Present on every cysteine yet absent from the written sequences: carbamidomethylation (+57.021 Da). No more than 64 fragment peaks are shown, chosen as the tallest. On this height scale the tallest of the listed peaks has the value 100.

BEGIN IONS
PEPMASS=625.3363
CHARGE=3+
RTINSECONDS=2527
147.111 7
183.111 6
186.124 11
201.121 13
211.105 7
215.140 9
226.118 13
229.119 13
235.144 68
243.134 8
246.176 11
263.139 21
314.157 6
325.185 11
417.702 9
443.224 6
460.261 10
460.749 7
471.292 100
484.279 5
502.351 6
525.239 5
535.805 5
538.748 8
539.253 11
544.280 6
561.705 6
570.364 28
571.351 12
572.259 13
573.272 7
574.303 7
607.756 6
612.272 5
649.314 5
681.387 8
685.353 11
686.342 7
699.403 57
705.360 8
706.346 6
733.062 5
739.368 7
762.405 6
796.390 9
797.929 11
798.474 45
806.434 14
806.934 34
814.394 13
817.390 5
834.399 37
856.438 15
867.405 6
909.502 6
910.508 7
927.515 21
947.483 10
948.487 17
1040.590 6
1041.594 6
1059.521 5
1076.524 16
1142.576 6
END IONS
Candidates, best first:
- YVGKQEEIEVEVPQVK	99%
Mods: none | Precursor mass error: +2.0 ppm | Explained intensity: 64% | Bond coverage: 9 of 15 | Protein's organism: Toxoplasma gondii | Residues the ladder does not order: Y1-V2, G3-E6, P13-V15
Fragment assignments:
| m/z | ion |
|---|---|
| 147.11 | y1 +K |
| 471.29 | y4 +PQV |
| 570.36 | y5 +V |
| 699.40 | y6 +E |
| 798.47 | y7 +V |
| 927.52 | y8 +E |
| 1040.59 | y9 +I |
| 806.43 | y14++ |
| 263.14 | b2 +YV |
| 705.36 | b6 |
| 834.40 | b7 +E |
| 417.70 | b7++ |
| 947.48 | b8 +I |
| 1076.52 | b9 +E |
| 681.39 | y6-H2O |
| 909.50 | y8-H2O |
| 235.14 | a2 |
| 186.12 | internal GK |
| 201.12 | internal EV-CO |
| 215.14 | internal EI-CO |
| 226.12 | internal PQ |
| 229.12 | internal EV |
| 243.13 | internal EI |
| 325.19 | internal VPQ |
| 443.22 | internal GKQE |
| 910.51 | y8-H2O iso1 |
| 1041.59 | y9 iso1 |

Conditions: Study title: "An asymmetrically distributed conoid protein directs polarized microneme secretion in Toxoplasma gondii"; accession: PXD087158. The sample material stems from Toxoplasma gondii ME49. Recorded for this sample: extract: streptavidin enrichment of biotinylated proteins, in-gel tryptic digest. Cleaved with trypsin.